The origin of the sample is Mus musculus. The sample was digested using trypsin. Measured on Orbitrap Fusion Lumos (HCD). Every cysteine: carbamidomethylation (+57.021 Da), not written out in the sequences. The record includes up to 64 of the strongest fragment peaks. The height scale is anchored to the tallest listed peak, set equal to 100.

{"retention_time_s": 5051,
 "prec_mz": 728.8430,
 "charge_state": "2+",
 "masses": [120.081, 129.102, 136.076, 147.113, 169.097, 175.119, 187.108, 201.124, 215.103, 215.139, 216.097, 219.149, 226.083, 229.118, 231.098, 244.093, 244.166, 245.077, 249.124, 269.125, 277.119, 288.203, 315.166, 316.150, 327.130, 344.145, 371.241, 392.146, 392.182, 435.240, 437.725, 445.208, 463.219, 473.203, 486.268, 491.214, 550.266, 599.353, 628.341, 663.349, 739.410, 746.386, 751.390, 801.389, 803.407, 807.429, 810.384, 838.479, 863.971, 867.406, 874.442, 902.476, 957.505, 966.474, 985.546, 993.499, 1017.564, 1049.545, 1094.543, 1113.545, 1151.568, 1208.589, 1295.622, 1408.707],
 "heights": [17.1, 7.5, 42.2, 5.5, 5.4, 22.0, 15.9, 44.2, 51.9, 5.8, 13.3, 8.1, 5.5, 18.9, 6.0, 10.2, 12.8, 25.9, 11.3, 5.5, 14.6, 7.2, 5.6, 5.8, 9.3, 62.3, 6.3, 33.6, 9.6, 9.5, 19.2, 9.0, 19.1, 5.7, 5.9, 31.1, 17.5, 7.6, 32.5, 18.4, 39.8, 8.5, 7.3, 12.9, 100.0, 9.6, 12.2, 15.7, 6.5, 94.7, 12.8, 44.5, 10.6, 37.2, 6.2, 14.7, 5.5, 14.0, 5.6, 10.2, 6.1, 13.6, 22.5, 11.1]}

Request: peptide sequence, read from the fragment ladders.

Neutral mass 1455.671 Da (precursor m/z 728.8430, 2+).

y series, read from the C-terminus, starting from water plus a proton (19.018):
y1 175.119: +156.101 = R
y2 288.203: +113.084 = L/I
y3 435.240: +147.037 = M(+15.99)
y4 550.266: +115.026 = D
y5 663.349: +113.083 = L/I
y6 810.384: +147.035 = M(+15.99)
y7 867.406: +57.022 = G
y8 966.474: +99.068 = V
y9 1113.545: +147.071 = F
Spacing between the final y ion and MH+: 343.13 = an unread stretch

b ladder, read from the N-terminal end, beginning with a proton (1.007):
b2 215.103: +214.096 = maybe D + V; order not shown
b3 344.145: +129.042 = E
b4 491.214: +147.069 = F

So far the sequence reads <214.096>EFVGM(ox)LDM(ox)LR, with masses in place of the unread parts. Any L could be I.

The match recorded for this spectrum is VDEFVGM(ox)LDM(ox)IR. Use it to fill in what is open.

The gap of 214.096 is VD, calculated 214.095.
Its calculated mass is 1455.674 Da, and the precursor gives 1455.671.

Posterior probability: 99%
Peak identities: 803.407 [y(7)-CH4SO], 867.406 [y(7)], 344.145 [b(3)], 215.103 [b(2)], 902.476 [y(8)-CH4SO], 966.474 [y(8)], 392.146 [int(DEF)], 491.214 [b(4)], 175.119 [y(1)], 463.219 [a(4)], 663.349 [y(5)], 550.266 [y(4)], 120.081 [F immonium], 187.108 [a(2)], 1049.545 [y(9)-CH4SO], 810.384 [y(6)], 1113.545 [y(9)], 435.240 [y(3)], 746.386 [y(6)-CH4SO], 599.353 [y(5)-CH4SO], 288.203 [y(2)], 371.241 [y(3)-CH4SO], 486.268 [y(4)-CH4SO], 316.150 [a(3)], 473.203 [b(4)-H2O]